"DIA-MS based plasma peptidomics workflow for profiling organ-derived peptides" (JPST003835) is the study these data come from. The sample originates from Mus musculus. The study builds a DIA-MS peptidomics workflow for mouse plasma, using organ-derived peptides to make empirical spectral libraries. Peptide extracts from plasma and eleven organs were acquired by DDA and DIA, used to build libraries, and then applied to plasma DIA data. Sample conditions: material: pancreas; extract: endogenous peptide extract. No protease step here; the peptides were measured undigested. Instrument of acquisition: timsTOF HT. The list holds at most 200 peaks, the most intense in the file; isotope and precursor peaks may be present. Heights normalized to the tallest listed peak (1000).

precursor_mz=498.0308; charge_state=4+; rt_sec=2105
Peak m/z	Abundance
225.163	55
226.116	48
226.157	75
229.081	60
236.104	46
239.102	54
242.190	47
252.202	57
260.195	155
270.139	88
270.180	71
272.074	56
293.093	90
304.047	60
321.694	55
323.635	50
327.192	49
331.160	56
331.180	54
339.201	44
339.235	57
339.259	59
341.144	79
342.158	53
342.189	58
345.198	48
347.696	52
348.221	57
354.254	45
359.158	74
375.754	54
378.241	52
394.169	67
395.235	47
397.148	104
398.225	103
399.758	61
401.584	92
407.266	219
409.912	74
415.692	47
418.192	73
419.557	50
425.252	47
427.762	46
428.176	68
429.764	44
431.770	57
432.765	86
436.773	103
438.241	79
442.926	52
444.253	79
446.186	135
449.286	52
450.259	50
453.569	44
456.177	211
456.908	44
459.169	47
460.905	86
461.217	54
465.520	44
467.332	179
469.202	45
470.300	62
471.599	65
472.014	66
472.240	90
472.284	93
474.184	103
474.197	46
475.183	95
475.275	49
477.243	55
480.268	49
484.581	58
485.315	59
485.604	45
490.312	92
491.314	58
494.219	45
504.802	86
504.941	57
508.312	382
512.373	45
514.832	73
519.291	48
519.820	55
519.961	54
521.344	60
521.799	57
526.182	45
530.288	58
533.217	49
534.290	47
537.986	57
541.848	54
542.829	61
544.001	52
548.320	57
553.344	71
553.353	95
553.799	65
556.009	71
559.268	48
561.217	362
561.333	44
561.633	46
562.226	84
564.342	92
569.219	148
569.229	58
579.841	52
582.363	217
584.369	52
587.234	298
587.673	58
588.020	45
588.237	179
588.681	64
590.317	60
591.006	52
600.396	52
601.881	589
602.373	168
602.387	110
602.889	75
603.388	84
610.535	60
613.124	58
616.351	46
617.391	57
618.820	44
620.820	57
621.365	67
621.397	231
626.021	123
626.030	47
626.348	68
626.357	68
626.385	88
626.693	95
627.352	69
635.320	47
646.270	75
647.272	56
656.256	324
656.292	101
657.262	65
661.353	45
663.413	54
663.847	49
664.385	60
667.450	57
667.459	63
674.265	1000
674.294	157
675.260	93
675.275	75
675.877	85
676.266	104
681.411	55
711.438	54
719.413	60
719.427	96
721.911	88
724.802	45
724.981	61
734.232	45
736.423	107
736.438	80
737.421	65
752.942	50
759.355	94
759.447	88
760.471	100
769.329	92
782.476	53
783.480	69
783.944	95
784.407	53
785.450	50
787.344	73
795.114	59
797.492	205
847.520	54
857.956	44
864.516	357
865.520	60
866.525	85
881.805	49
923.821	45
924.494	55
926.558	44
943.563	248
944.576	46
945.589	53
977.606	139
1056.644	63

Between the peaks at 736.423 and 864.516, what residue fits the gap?
Peak-to-peak difference 128.093; matches lysine (K), residue mass 128.095.

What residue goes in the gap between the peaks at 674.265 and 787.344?
With a residue mass of 113.084, leucine or isoleucine (L/I) matches the gap of 113.079.

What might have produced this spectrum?
[Acetyl]-ADDKDSLPKLKDLTFLK 0.99

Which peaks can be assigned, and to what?
260.195 y2, 407.266 y3, 508.312 y4, 621.397 y5, 736.423 y6, 864.516 y7, 432.765 y7(2+), 977.606 y8, 553.353 y9(2+), 601.881 y10(2+), 401.584 y10(3+), 759.447 y13(2+), 587.673 y15(3+), 626.021 y16(3+), 229.081 b2, 587.234 b5, 674.265 b6, 787.344 b7, 394.169 b7(2+), 627.352 b11(2+), 456.908 b12(3+), 569.219 b5-H2O, 656.256 b6-H2O, 769.329 b7-H2O, 618.820 b11-NH3(2+), 646.270 a6, 759.355 a7, 226.157 int PK, 331.160 int KDS, 359.158 int DDK, 446.186 int DKDS, 467.332 int PKLK, 470.300 int LKDL, 474.184 int DDKD, 582.363 int PKLKD, 588.237 b5+i, 602.387 y10(2+)+i, 602.889 y10(2+)+2i, 603.388 y10(2+)+3i, 626.357 y16(3+)+i, 626.693 y16(3+)+2i, 647.272 a6+i, 657.262 b6-H2O+i, 737.421 y6+i, 865.520 y7+i

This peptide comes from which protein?
Predicted gene, 58354 (Gm58354, A0AAQ4VMW9), residues 2 to 18.

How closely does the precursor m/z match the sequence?
The deviation from the calculated m/z of 498.0280 is +5.6 ppm.

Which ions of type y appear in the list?
y2, y3, y4, y5, y6, y7, y8, y9, y10, y13, y15 and y16.